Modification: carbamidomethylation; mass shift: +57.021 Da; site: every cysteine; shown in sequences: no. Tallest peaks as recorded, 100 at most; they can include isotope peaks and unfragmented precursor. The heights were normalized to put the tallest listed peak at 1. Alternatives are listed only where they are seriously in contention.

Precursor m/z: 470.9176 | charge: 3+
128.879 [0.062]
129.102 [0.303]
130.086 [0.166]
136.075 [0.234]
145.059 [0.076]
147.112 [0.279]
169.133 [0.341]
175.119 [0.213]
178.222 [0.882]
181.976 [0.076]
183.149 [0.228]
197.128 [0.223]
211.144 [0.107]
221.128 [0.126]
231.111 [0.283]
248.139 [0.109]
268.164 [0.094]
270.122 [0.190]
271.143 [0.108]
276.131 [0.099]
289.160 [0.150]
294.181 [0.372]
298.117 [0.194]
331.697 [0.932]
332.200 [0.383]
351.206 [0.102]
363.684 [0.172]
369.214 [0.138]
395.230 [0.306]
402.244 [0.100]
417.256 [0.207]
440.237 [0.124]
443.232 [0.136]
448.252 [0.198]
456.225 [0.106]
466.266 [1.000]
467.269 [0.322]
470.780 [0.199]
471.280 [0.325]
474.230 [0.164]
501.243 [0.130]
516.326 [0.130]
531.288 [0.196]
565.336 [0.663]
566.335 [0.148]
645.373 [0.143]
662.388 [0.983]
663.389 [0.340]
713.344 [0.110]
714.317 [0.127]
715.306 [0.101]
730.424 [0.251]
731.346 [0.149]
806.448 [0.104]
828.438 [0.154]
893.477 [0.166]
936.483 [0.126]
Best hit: QFK[+114.0429]SGSPVATFK
Probability correct: 0.99
Error: +0.5 ppm
Share of listed intensity explained: 59%
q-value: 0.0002
From protein: Glutamate-rich WD repeat-containing protein 1 (GRWD1, Q9BQ67)
Position in protein: 339-350
Neutral mass: 1409.731 Da
Stretches of unproven order: Q1-F2, G5-S6
Fragment ions:
129.102: y1-H2O
130.086: y1-NH3
145.059: int SG
147.112: y1
169.133: int PV-CO
197.128: int PV
248.139: a2
268.164: int PVA
276.131: b2
294.181: y2
331.697: y6²⁺
332.200: y6²⁺+i
369.214: int PVAT
395.230: y3
448.252: y4-H2O
466.266: y4
467.269: y4+i
474.230: int K[+114.0429]SGS
501.243: b3-NH3
565.336: y5
566.335: y5+i
662.388: y6
663.389: y6+i
731.346: b6-H2O
806.448: y8
893.477: y9

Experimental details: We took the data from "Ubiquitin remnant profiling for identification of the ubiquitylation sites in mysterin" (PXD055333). Taxon: Homo sapiens. Sample details: strain: HEK293T; material: cells; genotype: mysterin RING finger and RZ finger mutant (H4014N/H4509A) overexpression; extract: K-ε-GG ubiquitin remnant peptide enrichment. The peptides come from proteins digested with trypsin. The mass spectrometer used was Orbitrap Fusion Lumos, with HCD as the fragmentation method.